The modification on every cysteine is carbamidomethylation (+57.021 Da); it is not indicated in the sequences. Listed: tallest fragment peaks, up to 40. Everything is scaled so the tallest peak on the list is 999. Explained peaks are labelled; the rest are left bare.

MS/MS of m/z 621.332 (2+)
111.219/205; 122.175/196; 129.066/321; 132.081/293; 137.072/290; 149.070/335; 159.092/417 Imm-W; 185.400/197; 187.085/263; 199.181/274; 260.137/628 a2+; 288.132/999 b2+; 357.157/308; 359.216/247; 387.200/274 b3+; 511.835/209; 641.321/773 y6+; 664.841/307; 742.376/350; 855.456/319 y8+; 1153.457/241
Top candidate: TWVITPGNPEK
Match probability: 90%
Mods: none
Formula: C57H88N14O17
Monoisotopic mass: 1240.6452 Da
Explained intensity: 46%
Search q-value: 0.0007
Taxon: Physcomitrium patens
Measured neutral mass: 1240.649 Da
Order not shown by the fragments: T1-W2, I4-T5, P6-K11

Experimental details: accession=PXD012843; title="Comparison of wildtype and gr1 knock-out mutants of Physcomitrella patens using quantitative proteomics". The specimen is from Physcomitrium patens. Sample conditions: material: protonema; treatment: high light; time: 1 h; mixed genotypes: wild type background (plastid roGFP2 sensor line) and gr1 knockout. Proteins were proteolysed with trypsin. The peptide ions were fragmented by HCD; the mass spectrometer was Q Exactive.